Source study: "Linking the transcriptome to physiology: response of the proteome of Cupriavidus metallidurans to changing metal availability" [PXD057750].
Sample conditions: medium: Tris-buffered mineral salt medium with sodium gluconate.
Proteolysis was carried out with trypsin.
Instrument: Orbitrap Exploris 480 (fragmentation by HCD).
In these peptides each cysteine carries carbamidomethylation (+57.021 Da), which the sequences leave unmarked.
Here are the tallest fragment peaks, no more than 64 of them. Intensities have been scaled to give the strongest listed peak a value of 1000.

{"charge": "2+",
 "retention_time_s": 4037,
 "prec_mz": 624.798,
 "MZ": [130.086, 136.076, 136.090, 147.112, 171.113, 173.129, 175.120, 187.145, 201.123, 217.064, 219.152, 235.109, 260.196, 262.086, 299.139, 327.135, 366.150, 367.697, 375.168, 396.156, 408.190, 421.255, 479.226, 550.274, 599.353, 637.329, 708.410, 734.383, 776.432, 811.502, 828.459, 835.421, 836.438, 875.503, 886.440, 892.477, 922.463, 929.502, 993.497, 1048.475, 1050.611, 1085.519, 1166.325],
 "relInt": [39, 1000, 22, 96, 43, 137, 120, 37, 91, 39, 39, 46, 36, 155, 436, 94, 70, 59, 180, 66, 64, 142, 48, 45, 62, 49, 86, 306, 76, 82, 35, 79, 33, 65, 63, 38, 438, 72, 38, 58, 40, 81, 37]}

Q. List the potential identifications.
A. YYSTPTDVFR
P(correct): 99%
Close rivals: none

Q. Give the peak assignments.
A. 175.120: y1, 421.255: y3, 637.329: y5, 734.383: y6, 367.697: y6^2+, 835.421: y7, 922.463: y8, 1085.519: y9, 327.135: b2, 396.156: b3-H2O, 299.139: a2, 136.076: imm(Y)

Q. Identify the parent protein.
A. phosphoenolpyruvate mutase (pepM, Q1LMD9), residues 225 to 234.